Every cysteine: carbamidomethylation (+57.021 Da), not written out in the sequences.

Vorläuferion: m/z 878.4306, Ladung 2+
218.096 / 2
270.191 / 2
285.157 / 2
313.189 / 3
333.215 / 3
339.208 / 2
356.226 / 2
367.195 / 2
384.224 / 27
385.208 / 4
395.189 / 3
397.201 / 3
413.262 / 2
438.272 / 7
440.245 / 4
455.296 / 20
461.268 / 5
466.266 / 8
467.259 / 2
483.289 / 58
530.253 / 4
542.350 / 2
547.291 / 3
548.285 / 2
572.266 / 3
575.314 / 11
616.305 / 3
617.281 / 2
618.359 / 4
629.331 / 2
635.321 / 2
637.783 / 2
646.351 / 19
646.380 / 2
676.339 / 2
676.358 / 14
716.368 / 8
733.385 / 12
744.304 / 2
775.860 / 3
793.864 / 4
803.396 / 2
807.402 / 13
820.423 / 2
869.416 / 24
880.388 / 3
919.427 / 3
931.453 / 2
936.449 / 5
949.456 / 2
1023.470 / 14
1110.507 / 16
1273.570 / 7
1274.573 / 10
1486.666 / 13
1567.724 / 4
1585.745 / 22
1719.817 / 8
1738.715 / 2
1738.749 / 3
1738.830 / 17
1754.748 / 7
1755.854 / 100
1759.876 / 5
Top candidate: AVVNVYSSEMTNQSVK, probability 0.99
Mods: none
Molecular formula: C74H122N20O27S
Monoisotopic mass: 1754.8509 Da
Matched intensity: 78%
Cleavages seen: 12 of 15
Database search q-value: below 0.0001
Taxon: Akkermansia muciniphila
Fragment assignments:
218.096 / 2 ?
270.191 / 2 ?
285.157 / 2 ?
313.189 / 3 ?
333.215 / 3 y3
339.208 / 2 ?
356.226 / 2 a4
367.195 / 2 b4-NH3
384.224 / 27 b4
385.208 / 4 ?
395.189 / 3 ?
397.201 / 3 ?
413.262 / 2 ?
438.272 / 7 ?
440.245 / 4 ?
455.296 / 20 a5
461.268 / 5 y4
466.266 / 8 b5-NH3
467.259 / 2 ?
483.289 / 58 b5
530.253 / 4 ?
542.350 / 2 ?
547.291 / 3 ?
548.285 / 2 ?
572.266 / 3 ?
575.314 / 11 y5
616.305 / 3 ?
617.281 / 2 ?
618.359 / 4 a6
629.331 / 2 b6-NH3
635.321 / 2 ?
637.783 / 2 ?
646.351 / 19 b6
646.380 / 2 ?
676.339 / 2 ?
676.358 / 14 y6
716.368 / 8 b7-NH3
733.385 / 12 b7
744.304 / 2 ?
775.860 / 3 ?
793.864 / 4 ?
803.396 / 2 b8-NH3
807.402 / 13 y7
820.423 / 2 b8
869.416 / 24 precursor-H2O++
880.388 / 3 ?
919.427 / 3 y8-NH3
931.453 / 2 b9-H2O
936.449 / 5 y8
949.456 / 2 b9
1023.470 / 14 y9
1110.507 / 16 y10
1273.570 / 7 y11
1274.573 / 10 y11 isotope
1486.666 / 13 y13
1567.724 / 4 y14-H2O
1585.745 / 22 y14
1719.817 / 8 ?
1738.715 / 2 ?
1738.749 / 3 ?
1738.830 / 17 ?
1754.748 / 7 ?
1755.854 / 100 precursor
1759.876 / 5 ?

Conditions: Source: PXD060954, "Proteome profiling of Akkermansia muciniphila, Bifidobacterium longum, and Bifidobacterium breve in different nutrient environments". The sample was prepared from Akkermansia muciniphila ATCC BAA-835. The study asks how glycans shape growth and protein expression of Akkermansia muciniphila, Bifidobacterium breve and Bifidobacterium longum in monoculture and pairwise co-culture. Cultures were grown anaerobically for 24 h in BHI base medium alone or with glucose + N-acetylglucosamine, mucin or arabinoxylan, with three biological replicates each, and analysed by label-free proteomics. Sample details: strain: ATCC BAA-835; treatment: monoculture; medium: BHI base medium; material: cell pellet; time: 24 h. For digestion, trypsin was used. Which instrument? timsTOF Pro.